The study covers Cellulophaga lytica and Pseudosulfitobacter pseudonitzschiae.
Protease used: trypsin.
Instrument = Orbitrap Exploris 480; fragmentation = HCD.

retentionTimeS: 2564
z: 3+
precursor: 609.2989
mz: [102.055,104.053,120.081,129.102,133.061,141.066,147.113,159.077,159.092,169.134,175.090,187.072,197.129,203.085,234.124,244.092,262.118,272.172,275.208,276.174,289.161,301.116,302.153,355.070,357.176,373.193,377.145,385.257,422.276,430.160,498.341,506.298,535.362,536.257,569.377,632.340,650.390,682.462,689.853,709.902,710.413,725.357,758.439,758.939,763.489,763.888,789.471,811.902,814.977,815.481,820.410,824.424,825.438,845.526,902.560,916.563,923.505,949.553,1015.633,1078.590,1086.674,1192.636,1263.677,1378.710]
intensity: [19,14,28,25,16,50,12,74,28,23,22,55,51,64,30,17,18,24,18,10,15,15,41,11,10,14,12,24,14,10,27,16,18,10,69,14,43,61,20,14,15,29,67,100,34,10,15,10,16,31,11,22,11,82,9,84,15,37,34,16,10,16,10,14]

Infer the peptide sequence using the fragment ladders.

The uncharged mass of the precursor at m/z 609.2989 (3+) is 1824.875 Da.

y ladder, read from the C-terminal end, beginning with water plus a proton (19.018):
y1 147.113: +128.095 = K
y2 275.208: +128.095 = K
y3 422.276: +147.068 = F
y4 535.362: +113.086 = L/I
y5 650.390: +115.028 = D
y7 949.553: +299.163 = a gap consistent with L/I + W
y8 1078.590: +129.037 = E
y9 1192.636: +114.046 = N
y10 1263.677: +71.041 = A
y11 1378.710: +115.033 = D
What remains between the final y ion and the whole peptide (MH+)? 447.17 = unidentified residues

Reading the b ions from the N-terminus, with a proton (1.007) as the start:
b(n) 187.072: +186.065 = a gap consistent with W, or A + D, or E + G
b(n) 301.116: +114.044 = N

Across the two ladders, b 301.116 to the complement of y 1378.710: 147.06 = F

These steps get as far as [186.065 Da]NFDANE[299.163 Da]DLFKK, leaving the gaps open. Leu and Ile weigh the same, so both are written L.

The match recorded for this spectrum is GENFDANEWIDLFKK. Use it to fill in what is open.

186.065: GE, 186.064 by calculation
299.163: WI, 299.163 by calculation
Calculated mass 1824.868 Da; observed 1824.875 Da.

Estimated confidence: very high, 99%
Peak assignments:
147.113 → y1
275.208 → y2
422.276 → y3
535.362 → y4
650.390 → y5
949.553 → y7
1078.590 → y8
1192.636 → y9
1263.677 → y10
632.340 → y10^2
1378.710 → y11
689.853 → y11^2
820.410 → y13^2
187.072 → b2
301.116 → b3
129.102 → y1-H2O
811.902 → y13-NH3^2
159.077 → a2
377.145 → int(NFD)
430.160 → int(DANE)
102.055 → Imm-E
120.081 → Imm-F
159.092 → Imm-W
Probable co-eluting peptide: MAVAYLALLPR [z=2] - b2 203.085, y2 272.172, b3 302.153, b4 373.193, y3 385.257, y4 498.341, b5 536.257, y5 569.377, y6 682.462, y7 845.526, y8 916.563, y9 1015.633, y10 1086.674